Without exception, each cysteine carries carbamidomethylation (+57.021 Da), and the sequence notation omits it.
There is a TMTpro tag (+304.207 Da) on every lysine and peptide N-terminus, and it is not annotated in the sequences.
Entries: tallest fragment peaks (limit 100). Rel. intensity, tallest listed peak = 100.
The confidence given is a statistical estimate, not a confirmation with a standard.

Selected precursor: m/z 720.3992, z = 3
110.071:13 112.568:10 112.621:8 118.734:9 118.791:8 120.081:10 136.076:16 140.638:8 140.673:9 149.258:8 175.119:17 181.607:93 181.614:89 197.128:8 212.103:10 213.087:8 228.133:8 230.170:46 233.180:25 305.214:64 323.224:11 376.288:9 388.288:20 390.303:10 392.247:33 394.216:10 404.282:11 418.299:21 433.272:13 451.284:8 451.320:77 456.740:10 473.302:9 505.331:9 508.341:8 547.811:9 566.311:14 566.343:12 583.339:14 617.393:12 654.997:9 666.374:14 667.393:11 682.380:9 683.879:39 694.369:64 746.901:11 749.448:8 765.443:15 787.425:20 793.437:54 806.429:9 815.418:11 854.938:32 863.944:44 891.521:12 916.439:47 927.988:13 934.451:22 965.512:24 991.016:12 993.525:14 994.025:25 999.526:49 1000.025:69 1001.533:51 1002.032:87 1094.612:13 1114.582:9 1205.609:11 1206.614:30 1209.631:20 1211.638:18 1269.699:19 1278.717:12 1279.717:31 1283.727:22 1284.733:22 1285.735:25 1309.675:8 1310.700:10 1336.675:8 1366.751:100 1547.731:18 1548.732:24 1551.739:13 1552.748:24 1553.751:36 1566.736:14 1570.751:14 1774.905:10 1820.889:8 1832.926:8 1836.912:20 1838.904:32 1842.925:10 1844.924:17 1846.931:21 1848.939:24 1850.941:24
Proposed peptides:
1. SSSQVPPILQETDK and a sodium ion in place of a proton (+21.982 Da), position not fixed by the fragments | 90%
Protein's organism: Homo sapiens
Peak labels: 451.320 is y1, 566.343 is y2, 667.393 is y3, 1269.699 is y8, 1366.751 is y9, 683.879 is y9^2, 392.247 is b1, 566.311 is b3, 694.369 is b4, 793.437 is b5, 451.284 is a2, 666.374 is a4, 765.443 is a5, 305.214 is cleaved tag

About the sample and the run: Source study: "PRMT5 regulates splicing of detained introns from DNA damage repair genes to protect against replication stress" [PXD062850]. Sample source (organism): Homo sapiens. Recorded for this sample: material: Merkel cell carcinoma cells. Digest: trypsin. The fragmentation method was HCD, and the measurements were made on Orbitrap Eclipse.